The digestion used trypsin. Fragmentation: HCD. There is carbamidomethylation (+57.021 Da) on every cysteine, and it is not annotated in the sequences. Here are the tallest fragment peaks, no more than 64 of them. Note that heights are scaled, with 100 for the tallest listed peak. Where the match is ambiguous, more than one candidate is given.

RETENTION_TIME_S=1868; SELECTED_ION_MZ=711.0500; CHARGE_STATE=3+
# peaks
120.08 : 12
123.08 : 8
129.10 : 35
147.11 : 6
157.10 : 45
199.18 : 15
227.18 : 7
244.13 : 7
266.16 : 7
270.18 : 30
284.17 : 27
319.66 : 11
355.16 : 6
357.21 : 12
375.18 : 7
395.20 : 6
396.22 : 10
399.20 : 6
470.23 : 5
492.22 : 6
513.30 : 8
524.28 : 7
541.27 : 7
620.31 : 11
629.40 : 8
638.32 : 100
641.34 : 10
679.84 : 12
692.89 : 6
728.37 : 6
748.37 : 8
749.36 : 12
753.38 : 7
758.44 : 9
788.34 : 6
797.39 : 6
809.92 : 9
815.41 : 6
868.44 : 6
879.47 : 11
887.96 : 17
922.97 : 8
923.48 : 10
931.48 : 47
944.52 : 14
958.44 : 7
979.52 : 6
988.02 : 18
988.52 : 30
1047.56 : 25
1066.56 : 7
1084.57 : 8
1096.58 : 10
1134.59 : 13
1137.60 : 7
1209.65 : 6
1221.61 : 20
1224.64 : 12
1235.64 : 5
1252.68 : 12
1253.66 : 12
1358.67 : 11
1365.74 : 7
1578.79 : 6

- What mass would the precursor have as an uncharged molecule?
  2130.128 Da, obtained as 3 × (m/z − 1.00728).

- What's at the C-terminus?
  K = lysine.

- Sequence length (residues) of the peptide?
  20 residues long.

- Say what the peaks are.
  {"y1 +K": 147.11, "y2 +H": 284.17, "y3 +D": 399.20, "y4 +A": 470.23, "y5 +A": 541.27, "y6 +P": 638.32, "y6^2+": 319.66, "y8 +LQ": 879.47, "y10 +PA": 1047.56, "y10^2+": 524.28, "y11 +S": 1134.59, "y12 +S": 1221.61, "y13 +H": 1358.67, "y13^2+": 679.84, "y14^2+ +F": 753.38, "y15^2+ +L": 809.92, "y17^2+ +GV": 887.96, "y18^2+ +S": 931.48, "y19^2+ +L": 988.02, "b1 +[Carbamyl]-L": 157.10, "b2 +L": 270.18, "b3 +S": 357.21, "b5 +GV": 513.30, "b10": 1084.57, "b12 +PA": 1252.68, "b13 +L": 1365.74, "y2-18": 266.16, "y6-18": 620.31, "y7-18": 748.37, "y7-17": 749.36, "y7-17^2+": 375.18, "y18-17^2+": 922.97, "b4-18": 396.22, "b9-18": 979.52, "b10-18": 1066.56, "a1": 129.10, "int(SGV)": 244.13, "int(PAAD)": 355.16, "int(PAADH)": 492.22, "Imm-F": 120.08, "y18-17^2+ iso1": 923.48, "y19^2+ iso1": 988.52}

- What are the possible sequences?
  [Carbamyl]-LLSGVLFHSSPALQPAADHK
Est. probability: 99%

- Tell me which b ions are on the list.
  b1, b2, b3, b5, b10, b12 and b13.

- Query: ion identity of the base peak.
  Peak m/z 638.32 -> y6: the last 6 residues (PAADHK), charge 1+.

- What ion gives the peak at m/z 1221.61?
  The m/z 1221.61 peak is y12, meaning the last 12 residues (SSPALQPAADHK), charge 1+.